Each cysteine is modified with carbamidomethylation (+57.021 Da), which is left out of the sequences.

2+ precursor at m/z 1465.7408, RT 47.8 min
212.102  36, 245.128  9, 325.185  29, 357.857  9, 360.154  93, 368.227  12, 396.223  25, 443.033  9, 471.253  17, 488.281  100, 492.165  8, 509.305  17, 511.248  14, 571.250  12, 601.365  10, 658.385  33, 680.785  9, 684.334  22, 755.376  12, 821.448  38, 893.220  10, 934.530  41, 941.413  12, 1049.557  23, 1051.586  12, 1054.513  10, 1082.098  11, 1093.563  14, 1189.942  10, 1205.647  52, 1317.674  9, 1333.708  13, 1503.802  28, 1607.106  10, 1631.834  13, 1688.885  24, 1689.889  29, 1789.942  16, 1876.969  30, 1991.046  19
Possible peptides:
#1 DAPFDPNIALSTGQGLQGVDIYGLPSTR[Dimethyl] [35%]
Interpreted peaks:
212.102  internal-PN
245.128  internal-PF
325.185  internal-PNI
360.154  internal-PFD
396.223  internal-PNIA
471.253  y4-NH3+
488.281  y4+
509.305  internal-PNIAL
571.250  internal-PFDPN
601.365  y5+
658.385  y6+
684.334  internal-PFDPNI
821.448  y7+
934.530  y8+
1049.557  y9+
1054.513  b10+
1205.647  y11+
1333.708  y12+
1503.802  y14+
1688.885  y16+
1689.889  y16+ M+1
1789.942  y17+
1876.969  y18+

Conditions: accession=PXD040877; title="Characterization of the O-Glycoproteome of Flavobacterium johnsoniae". Source organism: Flavobacterium johnsoniae UW101. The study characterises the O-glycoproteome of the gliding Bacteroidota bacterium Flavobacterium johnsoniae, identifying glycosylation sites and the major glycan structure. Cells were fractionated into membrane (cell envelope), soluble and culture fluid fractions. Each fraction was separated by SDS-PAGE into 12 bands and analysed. Sample conditions: strain: UW101; material: soluble fraction; extract: SDS-PAGE gel bands, trypsin digest. Protease used: trypsin. The mass spectrometer was Orbitrap Fusion Lumos.